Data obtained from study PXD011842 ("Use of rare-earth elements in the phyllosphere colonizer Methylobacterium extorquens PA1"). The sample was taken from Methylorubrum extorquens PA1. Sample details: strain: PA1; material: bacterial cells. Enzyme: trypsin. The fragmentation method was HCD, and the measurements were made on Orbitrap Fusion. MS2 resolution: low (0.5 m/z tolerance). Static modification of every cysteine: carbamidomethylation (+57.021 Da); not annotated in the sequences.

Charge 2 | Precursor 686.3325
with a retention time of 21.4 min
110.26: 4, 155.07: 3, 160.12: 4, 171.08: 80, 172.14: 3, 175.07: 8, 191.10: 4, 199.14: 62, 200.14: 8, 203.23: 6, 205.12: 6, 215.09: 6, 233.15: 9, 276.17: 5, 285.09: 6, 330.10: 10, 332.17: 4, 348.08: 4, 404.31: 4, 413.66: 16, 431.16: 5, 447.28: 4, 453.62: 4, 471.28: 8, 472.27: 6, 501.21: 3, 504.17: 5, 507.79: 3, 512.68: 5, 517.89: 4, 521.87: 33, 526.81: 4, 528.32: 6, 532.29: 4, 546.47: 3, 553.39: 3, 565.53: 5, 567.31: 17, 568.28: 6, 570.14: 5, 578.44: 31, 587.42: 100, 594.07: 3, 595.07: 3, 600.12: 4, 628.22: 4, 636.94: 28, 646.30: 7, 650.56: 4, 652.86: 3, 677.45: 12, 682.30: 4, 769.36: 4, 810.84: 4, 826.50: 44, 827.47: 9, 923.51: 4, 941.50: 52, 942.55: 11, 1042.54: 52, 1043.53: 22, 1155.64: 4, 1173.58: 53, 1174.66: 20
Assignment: VVMTDGSDYKTR
Estimated probability: 99%
Modifications: none; Molecular formula: C57H94N16O21S; Calculated mass: 1370.6500 Da; Share of listed intensity explained: 81%; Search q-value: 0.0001; From protein: 50S ribosomal protein L31 (rpmE, A0A1S1P7M3); Measured neutral mass: 1370.650 Da; Order not shown by the fragments: none
Annotation: 587.42 = y10 2+, 171.08 = a2, 199.14 = b2, 1173.58 = y10, 1042.54 = y9, 941.50 = y8, 826.50 = y7, 521.87 = y9 2+, 578.44 = y10-H2O 2+, 636.94 = y11 2+, 1043.53 = y9 M+1, 1174.66 = y10 M+1, 567.31 = y4, 413.66 = y7 2+, 677.45 = parent-H2O 2+, 942.55 = y8 M+1, 330.10 = b3, 827.47 = y7 M+1, 175.07 = y1, 471.28 = y8 2+, 568.28 = y4 M+1, 528.32 = b5-H2O, 276.17 = y2, 431.16 = b4, 923.51 = y8-H2O, 769.36 = y6, 404.31 = y3, 682.30 = y5